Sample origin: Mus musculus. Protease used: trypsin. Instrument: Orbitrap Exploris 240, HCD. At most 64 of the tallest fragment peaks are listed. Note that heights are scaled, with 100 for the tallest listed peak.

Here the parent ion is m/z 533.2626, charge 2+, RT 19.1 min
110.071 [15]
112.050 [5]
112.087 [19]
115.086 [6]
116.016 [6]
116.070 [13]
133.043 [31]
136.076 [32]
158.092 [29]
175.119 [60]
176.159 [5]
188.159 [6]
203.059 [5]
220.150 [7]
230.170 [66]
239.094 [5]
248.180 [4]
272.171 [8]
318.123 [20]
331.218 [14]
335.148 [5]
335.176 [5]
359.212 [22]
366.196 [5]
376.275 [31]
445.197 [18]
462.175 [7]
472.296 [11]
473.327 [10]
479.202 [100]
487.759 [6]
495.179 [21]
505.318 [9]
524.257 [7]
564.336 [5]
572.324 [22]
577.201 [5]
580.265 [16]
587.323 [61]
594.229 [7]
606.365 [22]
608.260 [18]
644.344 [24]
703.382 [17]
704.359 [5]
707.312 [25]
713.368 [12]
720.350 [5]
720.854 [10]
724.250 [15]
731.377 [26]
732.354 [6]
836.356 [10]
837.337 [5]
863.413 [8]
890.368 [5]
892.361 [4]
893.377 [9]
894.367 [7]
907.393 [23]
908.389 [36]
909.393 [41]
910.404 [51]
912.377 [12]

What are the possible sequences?
(tmt)-ELDGSC(cam)R (99%)

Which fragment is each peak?
112.09 [immonium R-NH3], 133.04 [immonium C(cam)], 158.09 [y1-NH3], 175.12 [y1], 230.17 [cleaved tag], 318.12 [y2-NH3], 331.22 [a1], 335.15 [y2], 359.21 [b1], 462.18 [y4-NH3], 472.30 [b2], 479.20 [y4], 524.26 [p-H2O++], 577.20 [y5-NH3], 587.32 [b3], 594.23 [y5], 644.34 [b4], 703.38 [a5], 707.31 [y6], 713.37 [b5-H2O], 731.38 [b5]

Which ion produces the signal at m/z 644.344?
What appears at m/z 644.344 is b4, namely the first 4 residues (ELDG), charge 1+.

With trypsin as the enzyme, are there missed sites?
Zero.